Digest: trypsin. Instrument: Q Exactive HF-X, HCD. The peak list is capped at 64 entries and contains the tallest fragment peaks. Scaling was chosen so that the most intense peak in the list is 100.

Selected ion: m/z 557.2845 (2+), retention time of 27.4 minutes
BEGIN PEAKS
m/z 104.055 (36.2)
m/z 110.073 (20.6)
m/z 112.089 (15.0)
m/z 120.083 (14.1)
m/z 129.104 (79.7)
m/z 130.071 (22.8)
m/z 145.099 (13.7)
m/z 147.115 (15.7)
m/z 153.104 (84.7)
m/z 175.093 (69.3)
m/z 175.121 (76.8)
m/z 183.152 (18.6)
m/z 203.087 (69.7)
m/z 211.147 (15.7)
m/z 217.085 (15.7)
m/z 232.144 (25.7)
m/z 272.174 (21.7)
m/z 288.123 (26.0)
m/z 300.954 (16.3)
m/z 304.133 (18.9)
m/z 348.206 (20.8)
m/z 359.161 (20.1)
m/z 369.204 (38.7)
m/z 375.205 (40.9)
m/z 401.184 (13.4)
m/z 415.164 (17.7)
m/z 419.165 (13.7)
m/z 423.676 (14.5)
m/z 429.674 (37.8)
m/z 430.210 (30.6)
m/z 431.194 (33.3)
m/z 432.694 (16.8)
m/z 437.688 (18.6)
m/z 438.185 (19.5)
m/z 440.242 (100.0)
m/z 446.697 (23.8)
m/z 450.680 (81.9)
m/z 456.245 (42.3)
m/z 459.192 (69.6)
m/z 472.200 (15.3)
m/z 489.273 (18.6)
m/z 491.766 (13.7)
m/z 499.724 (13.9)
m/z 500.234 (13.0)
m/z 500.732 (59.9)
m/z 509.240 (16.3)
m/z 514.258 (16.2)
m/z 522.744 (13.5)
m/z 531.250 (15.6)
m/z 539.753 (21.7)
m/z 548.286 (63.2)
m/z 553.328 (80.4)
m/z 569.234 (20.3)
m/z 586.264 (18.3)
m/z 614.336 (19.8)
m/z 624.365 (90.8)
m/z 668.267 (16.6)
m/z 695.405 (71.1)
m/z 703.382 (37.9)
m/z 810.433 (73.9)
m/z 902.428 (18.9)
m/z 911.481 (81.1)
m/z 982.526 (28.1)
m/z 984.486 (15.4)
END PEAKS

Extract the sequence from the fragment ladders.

The uncharged mass of the precursor at m/z 557.2845 (2+) is 1112.554 Da.

From the C-terminus, the y series, with water plus one proton (19.018) as its origin:
y1 175.121: +156.103 = R
y2 232.144: +57.023 = G
y3 369.204: +137.060 = H
y4 440.242: +71.038 = A
y5 553.328: +113.086 = L/I
y6 624.365: +71.037 = A
y7 695.405: +71.040 = A
y8 810.433: +115.028 = D
y9 911.481: +101.048 = T
y10 982.526: +71.045 = A
Interval from the last y ion to the full peptide (MH+): 131.04 = M

Series: b; read from: N-terminus; start: a proton (1.007):
b2 203.087: +202.080 = possibly A + M, or C + V, or T + T (order not shown)
b3 304.133: +101.046 = T
b4 419.165: +115.032 = D

This spectrum was matched to MATDAAIAHGR, which has a computed mass of 1112.540 Da. The ladders do not distinguish L from I.

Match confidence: firm, 99%
Identified fragments: imm. M = 104.055, imm. H = 110.073, imm. R-NH3 = 112.089, a2 = 175.093, y1 = 175.121, b2 = 203.087, int TD = 217.085, y2 = 232.144, int ATD = 288.123, b3 = 304.133, y7++ = 348.206, int ATDA = 359.161, y3 = 369.204, b4 = 419.165, y4 = 440.242, y9++ = 456.245, y10++ = 491.766, y5 = 553.328, y6 = 624.365, y7 = 695.405, y8 = 810.433, y9 = 911.481, y10 = 982.526